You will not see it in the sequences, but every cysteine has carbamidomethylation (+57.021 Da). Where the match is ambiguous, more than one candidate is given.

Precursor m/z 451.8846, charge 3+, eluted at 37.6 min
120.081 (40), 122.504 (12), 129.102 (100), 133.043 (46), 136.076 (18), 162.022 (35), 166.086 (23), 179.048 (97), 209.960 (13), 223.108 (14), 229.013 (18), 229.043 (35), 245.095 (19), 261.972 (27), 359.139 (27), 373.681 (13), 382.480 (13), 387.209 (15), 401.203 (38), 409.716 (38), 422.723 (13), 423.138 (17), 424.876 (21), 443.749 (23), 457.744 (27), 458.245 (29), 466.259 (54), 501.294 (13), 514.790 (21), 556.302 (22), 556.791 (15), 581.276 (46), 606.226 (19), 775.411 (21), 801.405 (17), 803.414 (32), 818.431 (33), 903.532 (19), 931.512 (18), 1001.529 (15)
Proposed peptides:
1. KSARNFNLPM[+15.9949]C: 90%
Mods: oxidation on M10
Calculated monoisotopic mass: 1352.6329 Da
Cleavages seen: 4 of 10
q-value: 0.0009
Species: Homo sapiens
Marked peaks:
F immonium	120.081
C(cam) immonium	133.043
y1	179.048
y3-CH4SO	359.139
b7-NH3 2+	401.203
b7 2+	409.716
y3	423.138
b8-NH3 2+	457.744
b8-NH3 2+ 13C	458.245
b8 2+	466.259
b9 2+	514.790
b7-NH3	801.405
b7	818.431
b8	931.512

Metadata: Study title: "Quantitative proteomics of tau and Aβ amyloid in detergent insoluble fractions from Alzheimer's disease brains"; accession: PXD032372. Organism of origin: Homo sapiens. Sample details: material: frontal cortex; clinical group: Alzheimer's disease. Enzyme: Lys-N. Setup: Orbitrap Eclipse, HCD.